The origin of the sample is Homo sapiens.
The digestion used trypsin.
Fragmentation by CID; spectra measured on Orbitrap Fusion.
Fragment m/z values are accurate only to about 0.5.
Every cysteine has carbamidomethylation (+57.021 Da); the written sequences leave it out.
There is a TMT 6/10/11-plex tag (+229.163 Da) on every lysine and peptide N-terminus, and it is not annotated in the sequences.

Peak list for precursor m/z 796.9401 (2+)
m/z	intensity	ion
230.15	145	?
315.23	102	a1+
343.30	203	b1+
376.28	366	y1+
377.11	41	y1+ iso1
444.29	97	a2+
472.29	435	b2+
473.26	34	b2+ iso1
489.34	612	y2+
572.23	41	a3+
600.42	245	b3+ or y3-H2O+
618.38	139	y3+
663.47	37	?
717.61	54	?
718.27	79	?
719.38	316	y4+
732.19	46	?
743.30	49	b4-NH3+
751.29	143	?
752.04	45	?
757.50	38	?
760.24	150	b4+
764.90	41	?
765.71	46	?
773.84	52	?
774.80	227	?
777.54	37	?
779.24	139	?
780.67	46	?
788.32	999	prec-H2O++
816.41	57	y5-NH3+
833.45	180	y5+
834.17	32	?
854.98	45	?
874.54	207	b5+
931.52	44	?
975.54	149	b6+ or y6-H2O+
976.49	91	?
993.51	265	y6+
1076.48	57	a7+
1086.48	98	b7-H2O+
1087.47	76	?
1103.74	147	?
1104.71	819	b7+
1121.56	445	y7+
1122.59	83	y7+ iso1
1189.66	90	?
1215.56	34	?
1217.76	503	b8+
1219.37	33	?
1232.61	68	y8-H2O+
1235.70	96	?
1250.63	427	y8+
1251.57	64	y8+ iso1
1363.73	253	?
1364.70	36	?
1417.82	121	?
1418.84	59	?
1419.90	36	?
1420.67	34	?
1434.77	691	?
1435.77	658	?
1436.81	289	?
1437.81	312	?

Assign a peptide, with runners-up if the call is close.
LEQCNTELK, probability 99%

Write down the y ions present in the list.
y1, y2, y3, y4, y5, y6, y7 and y8.

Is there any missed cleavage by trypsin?
No missed cleavages.

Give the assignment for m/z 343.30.
m/z 343.30: b1+, the first residue (L), charge 1+.